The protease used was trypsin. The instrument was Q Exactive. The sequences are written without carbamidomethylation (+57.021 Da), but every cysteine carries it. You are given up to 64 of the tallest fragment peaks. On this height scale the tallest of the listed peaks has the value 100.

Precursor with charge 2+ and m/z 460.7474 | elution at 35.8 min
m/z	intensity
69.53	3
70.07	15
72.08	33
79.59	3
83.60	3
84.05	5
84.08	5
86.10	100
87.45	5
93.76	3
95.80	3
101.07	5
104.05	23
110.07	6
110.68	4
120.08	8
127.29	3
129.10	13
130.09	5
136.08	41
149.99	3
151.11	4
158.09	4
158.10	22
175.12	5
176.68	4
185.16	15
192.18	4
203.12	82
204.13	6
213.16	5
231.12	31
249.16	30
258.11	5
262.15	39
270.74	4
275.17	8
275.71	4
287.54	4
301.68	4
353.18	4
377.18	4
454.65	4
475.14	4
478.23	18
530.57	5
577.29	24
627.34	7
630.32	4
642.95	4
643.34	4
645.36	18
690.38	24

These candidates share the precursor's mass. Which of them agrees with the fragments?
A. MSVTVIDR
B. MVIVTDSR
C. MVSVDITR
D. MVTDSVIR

The answer is MVIVTDSR, option B.

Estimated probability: 0.99
Identified fragments:
175.12: y1
262.15: y2
377.18: y3
478.23: y4
577.29: y5
690.38: y6
231.12: b2
158.09: y1-NH3
203.12: a2
185.16: int VI-CO
213.16: int VI
72.08: imm. V
86.10: imm. L/I
104.05: imm. M